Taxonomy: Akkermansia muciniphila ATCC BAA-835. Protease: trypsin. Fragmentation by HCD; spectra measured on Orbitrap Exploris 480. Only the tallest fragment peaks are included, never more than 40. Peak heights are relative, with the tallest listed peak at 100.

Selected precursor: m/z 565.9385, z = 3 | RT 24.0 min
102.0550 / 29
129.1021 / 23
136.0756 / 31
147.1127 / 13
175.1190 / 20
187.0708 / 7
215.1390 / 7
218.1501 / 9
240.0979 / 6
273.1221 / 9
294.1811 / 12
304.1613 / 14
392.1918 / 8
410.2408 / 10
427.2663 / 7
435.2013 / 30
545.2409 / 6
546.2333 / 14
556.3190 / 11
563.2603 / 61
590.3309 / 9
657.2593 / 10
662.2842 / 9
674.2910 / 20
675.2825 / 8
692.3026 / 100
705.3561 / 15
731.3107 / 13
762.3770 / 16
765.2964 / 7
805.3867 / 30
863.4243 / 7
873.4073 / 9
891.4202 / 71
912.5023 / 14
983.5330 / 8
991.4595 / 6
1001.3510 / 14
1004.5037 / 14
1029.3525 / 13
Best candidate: KALNYDGEIEQMER, 99%
Modified residues: none
Elemental formula: C71H114N20O26S
Mass error: +0.2 ppm
Bonds covered: 10 of 13
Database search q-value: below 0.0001
Measured neutral mass: 1694.794 Da
Peak identities:
- 175.12: y1
- 304.16: y2
- 435.20: y3
- 563.26: y4
- 692.30: y5
- 805.39: y6
- 991.46: y8
- 427.27: b4
- 590.33: b5
- 705.36: b6
- 762.38: b7
- 891.42: b8
- 1004.50: b9
- 546.23: y4-NH3
- 674.29: y5-H2O
- 675.28: y5-NH3
- 410.24: b4-NH3
- 873.41: b8-H2O
- 863.42: a8
- 187.07: int GE
- 102.06: imm E
- 136.08: imm Y